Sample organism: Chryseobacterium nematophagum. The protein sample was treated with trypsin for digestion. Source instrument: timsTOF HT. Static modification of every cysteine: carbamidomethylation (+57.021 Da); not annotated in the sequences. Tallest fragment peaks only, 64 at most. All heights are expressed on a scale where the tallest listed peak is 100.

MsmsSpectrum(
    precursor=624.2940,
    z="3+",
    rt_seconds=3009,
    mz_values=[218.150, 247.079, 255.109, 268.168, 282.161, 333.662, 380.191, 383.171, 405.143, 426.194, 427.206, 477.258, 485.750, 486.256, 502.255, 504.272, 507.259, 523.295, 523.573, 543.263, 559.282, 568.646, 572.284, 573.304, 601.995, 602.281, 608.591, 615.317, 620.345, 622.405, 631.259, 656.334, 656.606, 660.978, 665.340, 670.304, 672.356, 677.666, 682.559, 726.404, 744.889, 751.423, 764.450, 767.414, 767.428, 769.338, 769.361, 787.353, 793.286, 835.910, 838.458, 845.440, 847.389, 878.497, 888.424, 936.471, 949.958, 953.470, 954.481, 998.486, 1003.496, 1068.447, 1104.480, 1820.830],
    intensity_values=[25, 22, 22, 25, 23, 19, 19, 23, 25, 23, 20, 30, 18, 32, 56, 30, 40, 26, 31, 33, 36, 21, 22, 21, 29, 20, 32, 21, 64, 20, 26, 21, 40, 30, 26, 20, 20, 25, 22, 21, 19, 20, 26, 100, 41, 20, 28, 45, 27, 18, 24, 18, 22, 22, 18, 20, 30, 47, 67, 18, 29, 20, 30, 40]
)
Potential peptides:
#1 QIGGSATDGMDAFLGTMAK (probable)
Mods: none | Chemical formula: C78H127N21O28S2 | Theoretical neutral mass: 1869.8601 Da | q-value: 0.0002 | Source protein: Thiol-activated cytolysin (D1632_06860, A0A3M7LD21) | Species: Chryseobacterium nematophagum | Residues the ladder does not order: Q1-T7, D8-G9, G15-M17, A18-K19
Peak assignments: 218.150 = y2, 507.259 = y5, 620.345 = y6, 767.414 = y7, 838.458 = y8, 953.470 = y9, 615.317 = b7, 787.353 = b9, 1104.480 = b12, 670.304 = y13-H2O 2+, 426.194 = b5-NH3, 769.338 = b9-H2O, 405.143 = internal TDGM